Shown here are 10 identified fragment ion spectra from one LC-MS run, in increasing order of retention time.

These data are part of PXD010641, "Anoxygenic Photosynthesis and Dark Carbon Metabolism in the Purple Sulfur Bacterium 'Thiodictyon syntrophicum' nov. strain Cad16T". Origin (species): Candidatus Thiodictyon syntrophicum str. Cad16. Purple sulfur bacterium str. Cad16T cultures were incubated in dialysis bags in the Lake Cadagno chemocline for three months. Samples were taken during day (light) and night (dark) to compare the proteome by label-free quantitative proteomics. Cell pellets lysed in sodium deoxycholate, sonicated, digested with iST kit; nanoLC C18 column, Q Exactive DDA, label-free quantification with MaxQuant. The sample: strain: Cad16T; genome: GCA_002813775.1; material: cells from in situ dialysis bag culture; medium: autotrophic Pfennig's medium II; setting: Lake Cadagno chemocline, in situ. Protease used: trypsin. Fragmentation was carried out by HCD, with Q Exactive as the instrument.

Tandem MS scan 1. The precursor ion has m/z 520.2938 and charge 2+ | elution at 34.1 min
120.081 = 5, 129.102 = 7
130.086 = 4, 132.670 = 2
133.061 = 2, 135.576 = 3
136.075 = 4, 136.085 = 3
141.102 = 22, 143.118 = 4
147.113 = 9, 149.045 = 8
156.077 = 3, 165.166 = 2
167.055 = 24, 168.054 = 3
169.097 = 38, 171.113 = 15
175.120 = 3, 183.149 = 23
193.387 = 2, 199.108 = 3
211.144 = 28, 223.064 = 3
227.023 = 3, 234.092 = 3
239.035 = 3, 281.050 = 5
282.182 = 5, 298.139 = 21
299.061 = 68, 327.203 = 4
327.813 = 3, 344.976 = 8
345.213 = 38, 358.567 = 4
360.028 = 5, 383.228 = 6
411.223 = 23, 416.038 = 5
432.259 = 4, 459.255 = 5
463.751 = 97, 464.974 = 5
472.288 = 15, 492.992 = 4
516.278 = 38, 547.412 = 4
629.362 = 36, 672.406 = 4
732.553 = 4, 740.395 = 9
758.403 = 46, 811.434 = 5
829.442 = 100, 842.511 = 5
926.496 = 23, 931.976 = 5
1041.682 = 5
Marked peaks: 129.102 is y1-H2O, 130.086 is y1-NH3, 141.102 is internal PA-CO, 143.118 is internal LG-CO, 147.113 is y1, 169.097 is internal PA, 171.113 is internal LG, 183.149 is a2, 199.108 is internal PT, 211.144 is b2, 282.182 is b3, 298.139 is internal PAE, 327.203 is y3-H2O, 345.213 is y3, 383.228 is a4, 411.223 is b4, 459.255 is y4, 463.751 is y9(2+), 516.278 is y5, 629.362 is y6, 740.395 is y7-H2O, 758.403 is y7, 811.434 is y8-H2O, 829.442 is y8, 926.496 is y9
Plausible peptides:
  LPAELGNPTK | 99%

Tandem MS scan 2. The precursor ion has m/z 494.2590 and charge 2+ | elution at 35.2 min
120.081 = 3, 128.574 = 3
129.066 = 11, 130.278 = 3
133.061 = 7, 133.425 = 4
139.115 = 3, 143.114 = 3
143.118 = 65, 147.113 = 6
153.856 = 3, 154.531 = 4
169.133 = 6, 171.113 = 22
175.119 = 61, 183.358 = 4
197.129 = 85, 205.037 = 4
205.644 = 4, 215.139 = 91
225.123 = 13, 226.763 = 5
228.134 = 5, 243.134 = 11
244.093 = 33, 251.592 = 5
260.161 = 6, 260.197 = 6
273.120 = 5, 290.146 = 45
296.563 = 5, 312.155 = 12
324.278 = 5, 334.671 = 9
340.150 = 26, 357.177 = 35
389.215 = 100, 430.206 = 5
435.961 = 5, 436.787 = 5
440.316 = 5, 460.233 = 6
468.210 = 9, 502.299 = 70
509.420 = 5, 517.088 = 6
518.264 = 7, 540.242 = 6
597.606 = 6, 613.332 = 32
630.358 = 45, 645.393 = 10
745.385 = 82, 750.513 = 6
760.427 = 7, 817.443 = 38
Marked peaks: 175.119 is y1, 215.139 is a2, 225.123 is b2-H2O, 243.134 is b2, 244.093 is internal DQ, 273.120 is y2-NH3, 290.146 is y2, 340.150 is b3-H2O, 357.177 is internal IDQ, 389.215 is y3, 468.210 is b4-H2O, 502.299 is y4, 613.332 is y5-NH3, 630.358 is y5, 745.385 is y6
Plausible peptides:
  EIDQIVDR | 99%

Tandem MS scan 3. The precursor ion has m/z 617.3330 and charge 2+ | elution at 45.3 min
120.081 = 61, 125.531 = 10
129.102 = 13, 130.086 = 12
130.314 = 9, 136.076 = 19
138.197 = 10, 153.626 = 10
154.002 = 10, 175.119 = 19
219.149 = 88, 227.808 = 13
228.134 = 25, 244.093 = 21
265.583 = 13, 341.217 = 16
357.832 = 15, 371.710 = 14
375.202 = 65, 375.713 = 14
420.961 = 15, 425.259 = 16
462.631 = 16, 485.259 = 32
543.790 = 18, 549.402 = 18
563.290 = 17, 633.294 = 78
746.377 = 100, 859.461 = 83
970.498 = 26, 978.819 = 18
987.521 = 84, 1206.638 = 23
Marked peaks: 120.081 is imm F, 175.119 is y1, 219.149 is a2, 228.134 is internal VQ, 341.217 is internal VQI, 375.202 is b3, 485.259 is y8-H2O(2+), 633.294 is y5, 746.377 is y6, 859.461 is y7, 970.498 is y8-NH3, 987.521 is y8
Plausible peptides:
  FVQILNSQER | 99%

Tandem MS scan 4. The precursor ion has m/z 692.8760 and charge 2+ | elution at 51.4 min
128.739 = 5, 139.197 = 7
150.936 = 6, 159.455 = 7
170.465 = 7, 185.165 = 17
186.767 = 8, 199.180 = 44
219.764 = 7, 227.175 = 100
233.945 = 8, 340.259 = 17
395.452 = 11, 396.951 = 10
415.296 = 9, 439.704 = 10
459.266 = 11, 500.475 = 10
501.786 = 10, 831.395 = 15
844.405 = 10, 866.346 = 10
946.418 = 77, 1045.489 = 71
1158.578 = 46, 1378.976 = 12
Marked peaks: 199.180 is a2, 227.175 is b2, 340.259 is b3, 459.266 is y4, 831.395 is y7, 946.418 is y8, 1045.489 is y9, 1158.578 is y10
Plausible peptides:
  ILIVDDQEANVR | 90%

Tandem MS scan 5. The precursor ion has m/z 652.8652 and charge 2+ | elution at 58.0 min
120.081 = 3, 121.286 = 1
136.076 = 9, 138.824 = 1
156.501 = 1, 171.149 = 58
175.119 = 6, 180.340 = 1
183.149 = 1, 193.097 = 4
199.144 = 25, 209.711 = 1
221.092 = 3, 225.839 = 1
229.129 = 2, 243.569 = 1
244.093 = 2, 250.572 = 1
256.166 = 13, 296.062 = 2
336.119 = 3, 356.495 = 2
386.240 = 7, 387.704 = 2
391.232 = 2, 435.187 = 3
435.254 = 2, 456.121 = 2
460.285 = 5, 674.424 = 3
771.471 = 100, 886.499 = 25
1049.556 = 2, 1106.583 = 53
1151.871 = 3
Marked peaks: 136.076 is imm Y, 171.149 is a2, 175.119 is y1, 193.097 is internal GY-CO, 199.144 is b2, 221.092 is internal GY, 229.129 is y2-NH3, 256.166 is b3, 336.119 is internal GYD, 386.240 is y7(2+), 435.187 is internal VGYD, 460.285 is y4, 674.424 is y6, 771.471 is y7, 886.499 is y8, 1049.556 is y9, 1106.583 is y10
Plausible peptides:
  VVGYDPTITIAR | 99%

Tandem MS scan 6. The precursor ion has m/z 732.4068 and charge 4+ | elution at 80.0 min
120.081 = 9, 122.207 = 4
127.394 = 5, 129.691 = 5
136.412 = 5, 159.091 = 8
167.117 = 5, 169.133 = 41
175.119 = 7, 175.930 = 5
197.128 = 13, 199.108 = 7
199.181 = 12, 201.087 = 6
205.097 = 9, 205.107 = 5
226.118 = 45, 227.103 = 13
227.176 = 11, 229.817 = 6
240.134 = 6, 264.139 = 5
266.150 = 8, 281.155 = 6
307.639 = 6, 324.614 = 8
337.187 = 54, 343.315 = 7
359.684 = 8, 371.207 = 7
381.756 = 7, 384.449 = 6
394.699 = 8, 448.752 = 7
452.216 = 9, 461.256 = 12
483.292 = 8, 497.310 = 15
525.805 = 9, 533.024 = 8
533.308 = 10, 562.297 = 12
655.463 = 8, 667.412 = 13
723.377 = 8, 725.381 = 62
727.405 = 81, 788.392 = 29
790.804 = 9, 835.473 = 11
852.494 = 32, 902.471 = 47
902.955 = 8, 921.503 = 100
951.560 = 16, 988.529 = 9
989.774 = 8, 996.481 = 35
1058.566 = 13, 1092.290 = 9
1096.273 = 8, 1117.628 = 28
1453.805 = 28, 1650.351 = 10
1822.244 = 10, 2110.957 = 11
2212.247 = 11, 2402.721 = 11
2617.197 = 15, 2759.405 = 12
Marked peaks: 199.181 is a2, 227.176 is b2, 240.134 is internal PAA, 266.150 is internal PPA, 337.187 is internal PPAA, 452.216 is internal PEPQ, 461.256 is y9(2+), 497.310 is b5, 533.308 is internal PPAAPV, 562.297 is internal PQPPAA, 667.412 is b7, 725.381 is y7, 727.405 is y15(2+), 835.473 is b9-NH3, 852.494 is b9, 921.503 is y9, 951.560 is b10, 988.529 is y20(2+), 1117.628 is y11, 1453.805 is y15
Plausible peptides:
  ILAAQVAANVAPEPQPPAAPVPVTAGSVYK | 90%

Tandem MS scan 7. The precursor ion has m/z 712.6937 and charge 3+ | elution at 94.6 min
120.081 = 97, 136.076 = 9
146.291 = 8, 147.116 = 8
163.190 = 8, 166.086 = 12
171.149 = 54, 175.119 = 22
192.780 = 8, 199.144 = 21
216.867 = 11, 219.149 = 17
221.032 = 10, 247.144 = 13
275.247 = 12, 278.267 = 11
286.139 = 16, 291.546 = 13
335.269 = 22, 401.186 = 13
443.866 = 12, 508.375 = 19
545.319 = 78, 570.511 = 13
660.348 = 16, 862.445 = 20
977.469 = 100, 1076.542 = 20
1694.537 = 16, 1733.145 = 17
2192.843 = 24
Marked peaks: 120.081 is imm F, 171.149 is a2, 175.119 is y1, 199.144 is b2, 219.149 is internal FV-CO, 247.144 is internal FV, 545.319 is y4, 660.348 is y5, 862.445 is y7, 977.469 is y8, 1076.542 is y9
Plausible peptides:
  VVTNADLEAFVDTTDAWIR | 90%

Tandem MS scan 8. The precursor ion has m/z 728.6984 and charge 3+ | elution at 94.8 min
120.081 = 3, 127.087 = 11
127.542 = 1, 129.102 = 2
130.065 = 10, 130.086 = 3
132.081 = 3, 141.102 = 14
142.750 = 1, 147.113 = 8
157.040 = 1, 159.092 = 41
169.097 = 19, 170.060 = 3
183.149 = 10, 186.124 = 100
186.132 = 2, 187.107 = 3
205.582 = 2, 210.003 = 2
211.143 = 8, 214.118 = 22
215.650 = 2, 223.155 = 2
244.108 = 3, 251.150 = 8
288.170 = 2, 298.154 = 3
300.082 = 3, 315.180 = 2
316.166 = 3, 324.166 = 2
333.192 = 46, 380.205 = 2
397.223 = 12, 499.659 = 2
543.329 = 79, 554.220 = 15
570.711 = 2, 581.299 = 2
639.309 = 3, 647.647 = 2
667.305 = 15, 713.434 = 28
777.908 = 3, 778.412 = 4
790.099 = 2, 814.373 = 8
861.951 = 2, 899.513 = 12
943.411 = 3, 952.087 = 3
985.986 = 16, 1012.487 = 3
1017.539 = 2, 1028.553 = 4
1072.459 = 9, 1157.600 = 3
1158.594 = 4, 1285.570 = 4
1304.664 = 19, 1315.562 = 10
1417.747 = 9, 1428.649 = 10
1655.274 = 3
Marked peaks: 120.081 is imm F, 129.102 is y1-H2O, 130.086 is y1-NH3, 147.113 is y1, 159.092 is imm W, 169.097 is internal SV-H2O, 183.149 is internal LP-CO, 186.124 is a2, 187.107 is internal SV, 211.143 is internal LP, 214.118 is b2, 223.155 is internal HL-CO, 244.108 is internal WG, 251.150 is internal HL, 315.180 is y2-H2O, 316.166 is y2-NH3, 324.166 is internal SVH, 333.192 is y2, 397.223 is internal PIW, 543.329 is y4, 713.434 is y6, 777.908 is y12(2+), 778.412 is y12(2+) M+1, 861.951 is y14-H2O(2+), 899.513 is y7, 985.986 is y16(2+), 1028.553 is y8, 1157.600 is y9, 1158.594 is y9 M+1, 1285.570 is b11, 1304.664 is y10, 1417.747 is y11
Plausible peptides:
  NVDDSVHLFEEWGLPIWK | 99%

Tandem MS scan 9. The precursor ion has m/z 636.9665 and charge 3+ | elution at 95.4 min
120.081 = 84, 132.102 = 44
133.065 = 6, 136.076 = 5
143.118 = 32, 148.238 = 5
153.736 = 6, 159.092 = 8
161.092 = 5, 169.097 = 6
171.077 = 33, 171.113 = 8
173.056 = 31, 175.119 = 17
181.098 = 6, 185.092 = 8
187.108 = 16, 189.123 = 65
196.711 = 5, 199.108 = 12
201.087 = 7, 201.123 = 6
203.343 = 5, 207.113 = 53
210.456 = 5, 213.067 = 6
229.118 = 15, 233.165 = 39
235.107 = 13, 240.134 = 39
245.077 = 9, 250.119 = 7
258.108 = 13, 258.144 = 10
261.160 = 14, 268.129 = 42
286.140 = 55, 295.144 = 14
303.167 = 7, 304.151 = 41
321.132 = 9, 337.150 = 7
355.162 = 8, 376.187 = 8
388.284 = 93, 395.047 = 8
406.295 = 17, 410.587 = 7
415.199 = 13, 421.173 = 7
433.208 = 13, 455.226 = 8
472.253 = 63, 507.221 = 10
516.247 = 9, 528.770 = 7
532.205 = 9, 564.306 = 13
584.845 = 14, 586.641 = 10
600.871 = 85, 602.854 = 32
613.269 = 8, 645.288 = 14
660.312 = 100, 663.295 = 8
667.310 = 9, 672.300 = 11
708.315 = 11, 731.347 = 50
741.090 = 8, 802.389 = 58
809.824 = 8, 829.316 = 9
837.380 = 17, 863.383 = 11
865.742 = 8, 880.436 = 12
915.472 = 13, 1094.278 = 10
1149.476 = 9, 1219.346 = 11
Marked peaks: 120.081 is imm F, 175.119 is y1, 207.113 is a2, 235.107 is b2, 455.226 is y4-NH3, 472.253 is y4, 532.205 is b5-H2O, 645.288 is b6-H2O, 660.312 is y6, 663.295 is b6, 731.347 is y7, 802.389 is y8, 863.383 is b8, 915.472 is y9
Plausible peptides:
  SFDEALAEMLAAGMPAER | 99%

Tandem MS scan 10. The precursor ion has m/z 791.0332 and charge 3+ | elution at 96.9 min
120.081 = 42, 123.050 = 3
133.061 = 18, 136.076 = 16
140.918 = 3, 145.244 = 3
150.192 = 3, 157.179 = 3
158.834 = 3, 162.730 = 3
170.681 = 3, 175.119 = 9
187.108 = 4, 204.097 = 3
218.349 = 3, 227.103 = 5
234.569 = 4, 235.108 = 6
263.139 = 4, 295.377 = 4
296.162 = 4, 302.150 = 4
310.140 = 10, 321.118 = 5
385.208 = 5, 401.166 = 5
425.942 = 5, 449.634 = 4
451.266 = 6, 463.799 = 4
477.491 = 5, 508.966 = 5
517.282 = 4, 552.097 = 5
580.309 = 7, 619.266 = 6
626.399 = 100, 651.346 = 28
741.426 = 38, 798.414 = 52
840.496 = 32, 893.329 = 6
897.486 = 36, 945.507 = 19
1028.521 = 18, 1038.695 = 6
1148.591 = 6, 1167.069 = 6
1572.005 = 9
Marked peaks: 120.081 is imm F, 136.076 is imm Y, 175.119 is y1, 235.108 is a2, 451.266 is y3, 580.309 is y4, 651.346 is y5, 798.414 is y6, 897.486 is y7, 1028.521 is y8
Plausible peptides:
  FDLGEEYSTETAMVFAELYR | 90%
Another precursor seems to contribute: VGIDLGVYGAPETFIVDPAGIIR (3+), giving 385.208 is b4, 626.399 is y6, 741.426 is y7, 840.496 is y8, 945.507 is b10